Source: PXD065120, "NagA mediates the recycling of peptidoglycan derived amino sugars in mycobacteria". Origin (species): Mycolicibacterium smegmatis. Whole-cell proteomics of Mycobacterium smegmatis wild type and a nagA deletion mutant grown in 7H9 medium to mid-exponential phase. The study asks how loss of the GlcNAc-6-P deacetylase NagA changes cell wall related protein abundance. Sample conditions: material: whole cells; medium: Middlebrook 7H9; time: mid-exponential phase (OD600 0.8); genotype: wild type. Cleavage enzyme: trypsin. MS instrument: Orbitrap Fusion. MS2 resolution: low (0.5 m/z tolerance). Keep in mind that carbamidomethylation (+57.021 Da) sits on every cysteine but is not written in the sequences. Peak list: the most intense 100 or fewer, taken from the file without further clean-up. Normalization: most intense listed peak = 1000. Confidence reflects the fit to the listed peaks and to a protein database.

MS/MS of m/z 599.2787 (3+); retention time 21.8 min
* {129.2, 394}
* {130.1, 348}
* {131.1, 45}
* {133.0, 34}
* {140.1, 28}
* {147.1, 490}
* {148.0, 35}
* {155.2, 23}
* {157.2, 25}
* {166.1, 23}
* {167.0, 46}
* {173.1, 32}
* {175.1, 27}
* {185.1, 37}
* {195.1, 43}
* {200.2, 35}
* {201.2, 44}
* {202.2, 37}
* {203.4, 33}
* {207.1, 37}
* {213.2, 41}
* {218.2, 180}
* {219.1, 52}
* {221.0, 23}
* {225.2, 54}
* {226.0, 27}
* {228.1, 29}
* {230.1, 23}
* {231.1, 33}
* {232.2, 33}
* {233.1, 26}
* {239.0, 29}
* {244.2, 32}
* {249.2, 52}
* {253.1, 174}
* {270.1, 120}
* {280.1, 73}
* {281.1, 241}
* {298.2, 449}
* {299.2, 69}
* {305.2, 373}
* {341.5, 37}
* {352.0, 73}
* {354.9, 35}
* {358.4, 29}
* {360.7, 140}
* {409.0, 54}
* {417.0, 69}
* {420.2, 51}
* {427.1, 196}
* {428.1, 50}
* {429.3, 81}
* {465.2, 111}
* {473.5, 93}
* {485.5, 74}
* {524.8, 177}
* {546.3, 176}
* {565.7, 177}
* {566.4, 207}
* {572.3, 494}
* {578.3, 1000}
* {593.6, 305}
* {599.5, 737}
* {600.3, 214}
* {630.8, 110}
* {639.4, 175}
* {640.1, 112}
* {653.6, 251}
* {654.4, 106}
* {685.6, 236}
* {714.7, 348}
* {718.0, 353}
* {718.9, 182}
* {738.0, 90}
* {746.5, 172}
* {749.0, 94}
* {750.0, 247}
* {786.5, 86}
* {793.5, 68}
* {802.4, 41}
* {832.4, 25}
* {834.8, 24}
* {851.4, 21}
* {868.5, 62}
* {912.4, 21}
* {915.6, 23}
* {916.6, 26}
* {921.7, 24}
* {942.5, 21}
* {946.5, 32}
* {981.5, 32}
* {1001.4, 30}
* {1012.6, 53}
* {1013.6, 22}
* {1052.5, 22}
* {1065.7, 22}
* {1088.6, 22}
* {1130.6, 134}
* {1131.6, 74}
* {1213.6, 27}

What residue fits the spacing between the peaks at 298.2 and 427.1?
The match is glutamate (E): gap 128.9, residue mass 129.0.

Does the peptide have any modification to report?
Yes, it is modified: oxidation on M10.

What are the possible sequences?
CHEHRPELAM[+15.9949]VDSAK (99%)

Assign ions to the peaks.
y1-H2O = 129.2; a1 = 133.0; y1 = 147.1; y2-H2O = 200.2; y2 = 218.2; a2 = 270.1; b2-H2O = 280.1; b2-NH3 = 281.1; b2 = 298.2; y3 = 305.2; y4 = 420.2; b3 = 427.1; b3 M+1 = 428.1; b7-NH3 2+ or b7-H2O 2+ = 465.2; b7 2+ = 473.5; y14 3+ or b4-H2O = 546.3; b9 2+ = 565.7; parent-H2O 3+ = 593.6; b10 2+ = 639.4; y12 2+ = 685.6; b12 2+ = 746.5; y13 2+ = 750.0; b7 = 946.5; b9 = 1130.6; b9 M+1 = 1131.6

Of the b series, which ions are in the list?
b2, b3, b7, b9, b10 and b12.